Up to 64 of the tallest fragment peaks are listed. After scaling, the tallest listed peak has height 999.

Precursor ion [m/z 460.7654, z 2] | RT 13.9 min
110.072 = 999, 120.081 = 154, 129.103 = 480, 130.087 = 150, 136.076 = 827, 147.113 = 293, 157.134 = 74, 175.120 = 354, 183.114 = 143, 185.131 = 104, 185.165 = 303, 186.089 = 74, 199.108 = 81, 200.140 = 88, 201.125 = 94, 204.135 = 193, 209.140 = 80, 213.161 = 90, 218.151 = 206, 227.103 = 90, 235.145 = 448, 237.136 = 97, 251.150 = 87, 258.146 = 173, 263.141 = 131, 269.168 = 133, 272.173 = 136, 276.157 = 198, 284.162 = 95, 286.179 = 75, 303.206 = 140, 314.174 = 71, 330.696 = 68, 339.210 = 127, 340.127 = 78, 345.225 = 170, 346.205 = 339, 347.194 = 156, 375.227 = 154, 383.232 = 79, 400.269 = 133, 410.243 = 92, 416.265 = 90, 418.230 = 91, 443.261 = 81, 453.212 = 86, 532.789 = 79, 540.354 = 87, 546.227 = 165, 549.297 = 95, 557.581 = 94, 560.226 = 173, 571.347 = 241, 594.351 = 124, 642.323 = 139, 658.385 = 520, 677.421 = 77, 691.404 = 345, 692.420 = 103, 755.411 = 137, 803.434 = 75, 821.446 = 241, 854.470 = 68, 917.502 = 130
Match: VYSPVVEK - 0.90
Modified residues: none
Mass error: +16.0 ppm
Explained intensity: 37%
Bond coverage: 6 of 7
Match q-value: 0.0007
Source protein: Indolepyruvate oxidoreductase subunit beta 2 (iorB2, Q6LZB5)
Residues: 56-63
Species: Methanococcus maripaludis
Measured neutral mass: 919.516 Da
Residues whose order the peaks leave open: P4-V5
Peak assignments:
110.072 = 999 none, 120.081 = 154 none, 129.103 = 480 y1-H2O, 130.087 = 150 y1-NH3, 136.076 = 827 Imm-Y, 147.113 = 293 y1, 157.134 = 74 none, 175.120 = 354 none, 183.114 = 143 none, 185.131 = 104 none, 185.165 = 303 none, 186.089 = 74 none, 199.108 = 81 none, 200.140 = 88 none, 201.125 = 94 none, 204.135 = 193 none, 209.140 = 80 none, 213.161 = 90 none, 218.151 = 206 none, 227.103 = 90 none, 235.145 = 448 a2, 237.136 = 97 none, 251.150 = 87 none, 258.146 = 173 y2-H2O, 263.141 = 131 b2, 269.168 = 133 none, 272.173 = 136 none, 276.157 = 198 y2, 284.162 = 95 int(SPV), 286.179 = 75 y5(2+), 303.206 = 140 none, 314.174 = 71 none, 330.696 = 68 none, 339.210 = 127 none, 340.127 = 78 none, 345.225 = 170 none, 346.205 = 339 none, 347.194 = 156 none, 375.227 = 154 y3, 383.232 = 79 int(SPVV), 400.269 = 133 none, 410.243 = 92 none, 416.265 = 90 none, 418.230 = 91 none, 443.261 = 81 none, 453.212 = 86 none, 532.789 = 79 none, 540.354 = 87 none, 546.227 = 165 none, 549.297 = 95 none, 557.581 = 94 none, 560.226 = 173 none, 571.347 = 241 y5, 594.351 = 124 none, 642.323 = 139 none, 658.385 = 520 y6, 677.421 = 77 none, 691.404 = 345 none, 692.420 = 103 none, 755.411 = 137 none, 803.434 = 75 y7-H2O, 821.446 = 241 y7, 854.470 = 68 none, 917.502 = 130 none
Apparently also in the isolation window: KANLIHVFPEPGHKPR (4+, m/z 460.77): 175.120 y1; 200.140 b2; 272.173 y2; 400.269 y3; 540.354 b5; 594.351 y5; 691.404 y6; 917.502 y8

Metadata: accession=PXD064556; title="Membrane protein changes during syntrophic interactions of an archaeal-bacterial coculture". Species in the dataset: Nitratidesulfovibrio vulgaris str. Hildenborough and Methanococcus maripaludis S2. Recorded for this sample: material: whole cells; medium: CCMA medium, anaerobic, 37 °C; time: stationary phase. Proteins were digested with trypsin. How were the spectra acquired? On Orbitrap Exploris 480, using HCD.